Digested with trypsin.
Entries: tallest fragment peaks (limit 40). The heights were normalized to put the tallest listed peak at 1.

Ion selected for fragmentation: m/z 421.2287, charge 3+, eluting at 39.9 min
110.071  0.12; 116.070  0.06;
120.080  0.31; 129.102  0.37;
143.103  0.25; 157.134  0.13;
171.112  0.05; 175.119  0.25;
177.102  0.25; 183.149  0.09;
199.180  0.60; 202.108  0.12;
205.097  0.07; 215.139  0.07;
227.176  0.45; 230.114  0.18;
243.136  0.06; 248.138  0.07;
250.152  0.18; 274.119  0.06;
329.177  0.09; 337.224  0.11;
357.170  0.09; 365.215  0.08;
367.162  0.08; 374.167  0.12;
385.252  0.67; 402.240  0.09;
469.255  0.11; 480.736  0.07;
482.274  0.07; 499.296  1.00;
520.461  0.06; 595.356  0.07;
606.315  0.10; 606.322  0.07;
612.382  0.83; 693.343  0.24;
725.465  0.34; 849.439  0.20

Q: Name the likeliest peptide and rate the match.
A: VALEGVSHFFR
Est. probability: 0.99
Alternative assignments: nothing close

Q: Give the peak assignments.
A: 110.071 imm. H, 120.080 imm. F, 171.112 b2+, 175.119 y1+, 469.255 y3+, 480.736 y8-H2O++, 606.315 y4+, 693.343 y5+, 849.439 y7+

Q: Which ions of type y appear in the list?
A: y1, y3, y4, y5 and y7.

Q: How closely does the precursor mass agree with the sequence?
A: The calculated m/z equals 421.2278; accordingly, the error equals +2.2 ppm.